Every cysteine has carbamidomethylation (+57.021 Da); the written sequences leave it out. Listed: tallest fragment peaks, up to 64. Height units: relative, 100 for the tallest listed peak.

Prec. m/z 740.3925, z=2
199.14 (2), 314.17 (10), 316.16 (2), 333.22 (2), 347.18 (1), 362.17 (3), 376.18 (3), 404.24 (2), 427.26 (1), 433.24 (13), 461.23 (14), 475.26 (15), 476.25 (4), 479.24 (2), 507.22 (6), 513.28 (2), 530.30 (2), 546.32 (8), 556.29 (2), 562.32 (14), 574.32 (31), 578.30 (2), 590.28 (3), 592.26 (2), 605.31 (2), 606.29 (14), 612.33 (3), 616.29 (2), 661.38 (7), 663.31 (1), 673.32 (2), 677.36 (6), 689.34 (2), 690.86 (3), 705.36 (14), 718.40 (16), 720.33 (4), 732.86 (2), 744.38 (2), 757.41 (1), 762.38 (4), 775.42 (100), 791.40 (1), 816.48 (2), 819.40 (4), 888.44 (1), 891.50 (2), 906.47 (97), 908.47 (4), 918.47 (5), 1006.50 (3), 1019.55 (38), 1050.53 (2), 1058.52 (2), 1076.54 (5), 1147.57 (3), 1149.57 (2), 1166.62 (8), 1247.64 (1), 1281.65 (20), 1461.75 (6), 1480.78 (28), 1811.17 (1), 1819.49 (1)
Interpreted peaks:
  199.14 b2
  314.17 b3
  362.17 int. VDF
  404.24 y4
  433.24 a4
  461.23 b4
  507.22 int. DFLM
  546.32 a5
  562.32 y6
  574.32 b5
  661.38 y7
  677.36 a6
  690.86 y14^2
  705.36 b6
  718.40 y8
  744.38 b7-H2O
  757.41 y9-H2O
  762.38 b7
  775.42 y9
  791.40 a8
  819.40 b8
  888.44 y10-H2O
  906.47 y10
  918.47 b9
  1019.55 y11
  1058.52 b11-H2O
  1076.54 b11
  1147.57 b12
  1149.57 y12-NH3
  1166.62 y12
  1281.65 y13
Peptide: VVDFLMGGVSAAVSK - firm
Modifications: none | Molecular formula: C66H110N16O20S | Monoisotopic mass: 1478.7803 Da | Error: -6.7 ppm | Matched intensity: 78% | Cleavages seen: 11 of 14 | From protein: ADP/ATP translocase (PDIGIT_LOCUS3987, A0A9W4U8G7) | Position in protein: 15-29 | Precursor neutral mass: 1478.770 Da | Order taken from the database: S10-A11, V13-K15

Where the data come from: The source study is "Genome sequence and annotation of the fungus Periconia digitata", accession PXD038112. Taxonomy: Periconia digitata. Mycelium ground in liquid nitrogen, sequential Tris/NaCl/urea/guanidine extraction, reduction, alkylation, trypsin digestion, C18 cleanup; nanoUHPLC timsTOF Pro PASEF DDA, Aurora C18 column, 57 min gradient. Digestion was done with trypsin. The spectra were recorded on timsTOF Pro.